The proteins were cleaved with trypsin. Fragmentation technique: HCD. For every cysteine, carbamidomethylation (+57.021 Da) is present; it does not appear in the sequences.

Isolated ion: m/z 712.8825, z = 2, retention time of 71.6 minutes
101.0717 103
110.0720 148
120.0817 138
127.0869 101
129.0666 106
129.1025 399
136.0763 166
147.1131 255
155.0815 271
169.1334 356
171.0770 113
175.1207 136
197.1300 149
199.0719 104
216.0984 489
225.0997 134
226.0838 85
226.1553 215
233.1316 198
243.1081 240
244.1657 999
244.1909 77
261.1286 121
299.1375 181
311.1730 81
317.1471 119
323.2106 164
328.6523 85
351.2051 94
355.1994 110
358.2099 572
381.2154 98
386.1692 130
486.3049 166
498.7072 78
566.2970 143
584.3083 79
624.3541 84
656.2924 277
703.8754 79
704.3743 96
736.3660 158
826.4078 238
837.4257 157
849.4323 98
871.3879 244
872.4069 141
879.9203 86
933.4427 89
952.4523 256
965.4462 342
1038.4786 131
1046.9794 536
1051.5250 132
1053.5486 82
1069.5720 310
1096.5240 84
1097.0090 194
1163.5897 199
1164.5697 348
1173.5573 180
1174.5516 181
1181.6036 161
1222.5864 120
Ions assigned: a1 = 101.07, immonium H = 110.07, y1-H2O = 129.10, immonium Y = 136.08, y1 = 147.11, b2-H2O = 225.10, b2-NH3 = 226.08, y2-H2O = 226.16, b2 = 243.11, y2 = 244.17, int. PYHLL = 624.35, parent-H2O++ = 703.88, parent-NH3++ = 704.37, b7-NH3 = 849.43, y9 = 1069.57, b10-H2O = 1163.59, b10-NH3 = 1164.57, b10 = 1181.60
Peptide: QNLPYHLLSDPK
Match probability: 90%
Modifications: none
Monoisotopic mass: 1423.7460 Da
Intensity explained: 34%
Bonds covered: 4 of 11
Residues the ladder does not order: Q1-N2, P4-D10